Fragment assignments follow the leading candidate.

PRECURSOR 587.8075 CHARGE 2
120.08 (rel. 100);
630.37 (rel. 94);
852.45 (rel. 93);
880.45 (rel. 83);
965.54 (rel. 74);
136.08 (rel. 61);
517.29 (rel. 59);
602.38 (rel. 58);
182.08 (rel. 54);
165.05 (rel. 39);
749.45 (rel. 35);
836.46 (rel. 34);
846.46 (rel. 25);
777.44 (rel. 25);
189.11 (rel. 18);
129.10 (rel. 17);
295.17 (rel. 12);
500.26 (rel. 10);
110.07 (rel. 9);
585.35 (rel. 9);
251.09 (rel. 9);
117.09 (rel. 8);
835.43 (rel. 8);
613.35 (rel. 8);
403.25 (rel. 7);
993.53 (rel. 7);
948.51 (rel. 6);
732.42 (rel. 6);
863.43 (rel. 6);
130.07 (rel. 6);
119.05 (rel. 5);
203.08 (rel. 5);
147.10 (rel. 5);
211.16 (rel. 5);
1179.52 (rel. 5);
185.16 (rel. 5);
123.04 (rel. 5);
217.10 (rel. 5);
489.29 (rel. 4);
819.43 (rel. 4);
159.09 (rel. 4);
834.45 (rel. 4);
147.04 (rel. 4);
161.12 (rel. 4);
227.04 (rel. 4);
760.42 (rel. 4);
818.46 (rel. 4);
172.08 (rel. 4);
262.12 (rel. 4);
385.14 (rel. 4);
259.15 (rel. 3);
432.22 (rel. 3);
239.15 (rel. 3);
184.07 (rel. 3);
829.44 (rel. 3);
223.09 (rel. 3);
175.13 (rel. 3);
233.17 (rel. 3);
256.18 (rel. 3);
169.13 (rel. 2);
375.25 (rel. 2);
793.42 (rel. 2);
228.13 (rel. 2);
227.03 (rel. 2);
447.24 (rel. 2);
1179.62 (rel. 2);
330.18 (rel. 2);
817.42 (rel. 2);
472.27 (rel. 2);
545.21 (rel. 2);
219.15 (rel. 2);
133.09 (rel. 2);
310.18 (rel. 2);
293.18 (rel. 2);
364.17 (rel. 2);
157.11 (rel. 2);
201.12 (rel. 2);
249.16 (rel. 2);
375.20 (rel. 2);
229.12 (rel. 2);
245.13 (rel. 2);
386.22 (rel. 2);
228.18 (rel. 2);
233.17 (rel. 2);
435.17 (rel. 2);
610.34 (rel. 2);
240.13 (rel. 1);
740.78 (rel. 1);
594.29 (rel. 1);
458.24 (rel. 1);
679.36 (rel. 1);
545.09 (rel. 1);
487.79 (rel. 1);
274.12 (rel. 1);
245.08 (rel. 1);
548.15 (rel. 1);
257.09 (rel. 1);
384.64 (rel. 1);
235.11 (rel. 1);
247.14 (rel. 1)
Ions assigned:
y1	182.08
y2	295.17
b2	256.18
b3	403.25
b4	517.29
b4++	259.15
b5	630.37
b6	777.44
b7	880.45
b8	993.53
b2-NH3	239.15
b3-NH3	386.22
b4-NH3	500.26
b5-NH3	613.35
b6-NH3	760.42
b7-NH3	863.43
b7-NH3++	432.22
a2	228.18
a3	375.25
a4	489.29
a5	602.38
a6	749.45
a7	852.45
a8	965.54
int CL-CO	189.11
int CL	217.10
int VF-CO	219.15
int FC-CO	223.09
int NL	228.13
int VF	247.14
int FC	251.09
int FN	262.12
int LFC	364.17
int FNL	375.20
immonium F	120.08
immonium Y	136.08
Putative peptide: RVFNLFCLY 0.99
Formula: C57H83N13O12S | Error: -0.0 ppm | Bonds covered: 7 of 8 | Protein: Heterogeneous nuclear ribonucleoprotein L-like (HNRNPLL, Q8WVV9) | Location: 351-359 | Measured neutral mass: 1173.600 Da | Order not fixed by the main ion series: R1-V2

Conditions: Source species: Homo sapiens. Experimental condition: material: lung tumor tissue; clinical group: non-small cell lung carcinoma; extract: MHC class I immunoprecipitation (W6/32), eluted peptides. The peptides were measured without protease digestion. The instrument was orbitrap.